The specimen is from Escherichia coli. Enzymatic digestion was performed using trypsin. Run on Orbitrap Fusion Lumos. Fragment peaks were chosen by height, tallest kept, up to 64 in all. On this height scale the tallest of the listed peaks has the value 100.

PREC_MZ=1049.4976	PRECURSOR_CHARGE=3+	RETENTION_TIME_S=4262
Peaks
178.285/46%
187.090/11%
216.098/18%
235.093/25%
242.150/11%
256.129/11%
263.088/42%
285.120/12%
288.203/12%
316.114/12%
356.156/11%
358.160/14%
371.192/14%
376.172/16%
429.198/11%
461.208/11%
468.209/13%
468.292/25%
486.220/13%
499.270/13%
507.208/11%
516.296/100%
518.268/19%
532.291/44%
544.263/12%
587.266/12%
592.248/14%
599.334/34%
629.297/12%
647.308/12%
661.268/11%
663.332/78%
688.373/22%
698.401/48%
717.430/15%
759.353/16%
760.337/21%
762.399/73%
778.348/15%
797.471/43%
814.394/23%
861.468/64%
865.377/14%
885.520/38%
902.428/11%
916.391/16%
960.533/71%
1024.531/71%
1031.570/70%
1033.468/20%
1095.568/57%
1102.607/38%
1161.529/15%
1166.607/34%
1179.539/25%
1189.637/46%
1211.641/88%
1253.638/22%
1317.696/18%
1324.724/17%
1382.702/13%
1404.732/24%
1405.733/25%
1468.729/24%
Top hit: MMLTDSVSSVQIEDAASQSAAYVVM[Oxidation]PMRL, 0.80; MMLTDSVSSVQIEDAASQSAAYVVMPM[Oxidation]RL, 0.15
Positional isomers that this scan does not fully resolve.
Source protein: Beta sliding clamp (dnaN, P0A990)
Position in protein: 338-366
Species: Escherichia coli
Assigned peaks, taking the likeliest candidate: y4 516.296, y5 663.332, y6 762.399, y8 1024.531, y8-64 960.533, y9-64 1031.570, y7 861.468, y9 1095.568, y6-64 698.401, y11-64 1189.637, y7-64 797.471, b2 263.088, y10-64 1102.607, y5-64 599.334, y10 1166.607, b11 1179.539, a2 235.093, y13-64 iso1 1405.733, y13-64 1404.732, y13 1468.729, y11 1253.638, b7-18 760.337, b10-18 1033.468, y12-64 1317.696, int(SQ) 216.098, b3 376.172, b11-18 1161.529, b7 778.348, b8 865.377, int(QIE) 371.192, b3-18 358.160, b5 592.248, int(QIED) 486.220, y4-17 499.270, int(EDA) 316.114, y2 288.203, int(IEDA) 429.198, int(MLTD) 461.208, b6-18 661.268, int(QI) 242.150